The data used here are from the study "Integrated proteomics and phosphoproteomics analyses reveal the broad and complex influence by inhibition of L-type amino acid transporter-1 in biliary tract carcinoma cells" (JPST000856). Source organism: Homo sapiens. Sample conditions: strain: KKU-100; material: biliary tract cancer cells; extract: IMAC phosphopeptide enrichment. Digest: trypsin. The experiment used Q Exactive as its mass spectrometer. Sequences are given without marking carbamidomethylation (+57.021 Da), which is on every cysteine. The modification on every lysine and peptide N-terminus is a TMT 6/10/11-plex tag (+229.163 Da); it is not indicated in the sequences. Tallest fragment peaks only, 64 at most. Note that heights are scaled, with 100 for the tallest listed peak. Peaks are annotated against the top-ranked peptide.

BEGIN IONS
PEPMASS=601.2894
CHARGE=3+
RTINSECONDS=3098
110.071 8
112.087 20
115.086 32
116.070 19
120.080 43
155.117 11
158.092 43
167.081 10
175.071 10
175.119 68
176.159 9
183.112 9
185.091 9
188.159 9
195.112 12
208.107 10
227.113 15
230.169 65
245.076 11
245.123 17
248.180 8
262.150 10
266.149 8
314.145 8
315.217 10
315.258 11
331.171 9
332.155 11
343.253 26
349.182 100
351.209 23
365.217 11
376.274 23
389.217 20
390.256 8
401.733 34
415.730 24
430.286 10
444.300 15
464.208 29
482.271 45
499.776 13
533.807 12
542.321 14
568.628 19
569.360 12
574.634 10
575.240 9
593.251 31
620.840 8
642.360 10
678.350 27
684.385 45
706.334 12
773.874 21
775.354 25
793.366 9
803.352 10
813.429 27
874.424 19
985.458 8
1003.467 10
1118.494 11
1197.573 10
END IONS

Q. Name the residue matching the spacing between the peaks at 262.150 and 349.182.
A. Peak-to-peak difference 87.032; matches serine (S), residue mass 87.032.

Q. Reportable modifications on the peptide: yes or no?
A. Yes, it has phosphorylation on S7.

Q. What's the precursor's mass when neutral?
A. Applying (m/z − 1.00728) × 3 yields 1800.846 Da.

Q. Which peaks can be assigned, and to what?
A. 175.119 = y1 +R; 262.150 = y2 +S; 349.182 = y3 +S; 464.208 = y4 +D; 593.251 = y5 +E; 706.334 = y6 +L; 343.253 = b1 +I; 430.286 = b2 +S; 351.209 = b4++ +RD; 415.730 = b5++ +E; 158.092 = y1-NH3; 245.123 = y2-NH3; 331.171 = y3-H2O; 332.155 = y3-NH3; 575.240 = y5-H2O; 775.354 = y7-H3PO4; 874.424 = y8-H3PO4; 1003.467 = y9-H3PO4; 1118.494 = y10-H3PO4; 569.360 = b3-NH3; 684.385 = b4-NH3; 813.429 = b5-NH3; 499.776 = b7-H3PO4++; 620.840 = b9-H3PO4++; 678.350 = b10-H3PO4++; 315.258 = a1; 568.628 = precursor-H3PO4+++; 175.071 = int(SS); 245.076 = int(DE); 112.087 = imm. R-NH3; 230.169 = tag ion

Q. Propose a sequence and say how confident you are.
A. ISRDEVS(+79.97)LEDSSR (prob. 99%)